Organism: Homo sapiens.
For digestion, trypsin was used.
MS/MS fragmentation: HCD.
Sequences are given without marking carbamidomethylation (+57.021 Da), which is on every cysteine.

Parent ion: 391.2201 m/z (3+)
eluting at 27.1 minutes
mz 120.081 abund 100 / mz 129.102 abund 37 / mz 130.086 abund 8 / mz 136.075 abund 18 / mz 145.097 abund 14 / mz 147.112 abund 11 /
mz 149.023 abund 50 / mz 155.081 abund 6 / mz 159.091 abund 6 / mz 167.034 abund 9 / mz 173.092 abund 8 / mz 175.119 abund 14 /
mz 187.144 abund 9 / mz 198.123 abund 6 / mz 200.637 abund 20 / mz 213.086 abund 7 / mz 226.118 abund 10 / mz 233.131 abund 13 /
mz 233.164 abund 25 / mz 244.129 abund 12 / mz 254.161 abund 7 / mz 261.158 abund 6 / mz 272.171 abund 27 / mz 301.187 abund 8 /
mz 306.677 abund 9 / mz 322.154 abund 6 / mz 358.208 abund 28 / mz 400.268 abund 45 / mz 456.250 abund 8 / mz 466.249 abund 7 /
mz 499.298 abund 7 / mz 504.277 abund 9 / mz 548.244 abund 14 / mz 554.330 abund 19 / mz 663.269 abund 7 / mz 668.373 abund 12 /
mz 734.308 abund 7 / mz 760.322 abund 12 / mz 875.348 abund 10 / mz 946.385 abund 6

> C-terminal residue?
The residue is lysine (K).

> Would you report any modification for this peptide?
Yes. The peptide carries the following: deamidation on N3.

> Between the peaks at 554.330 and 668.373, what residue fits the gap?
Gap 114.043: asparagine (N), residue mass 114.043.

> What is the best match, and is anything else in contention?
FLN(deam)KNPVGPGK (confidence 0.98)

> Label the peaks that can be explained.
F immonium: 120.081
y1-H2O: 129.102
y1-NH3: 130.086
y1: 147.112
a2: 233.164
b4-NH3++: 244.129
b2: 261.158
y3: 301.187
y4: 358.208
y9++: 456.250
b4: 504.277
y6: 554.330
y7: 668.373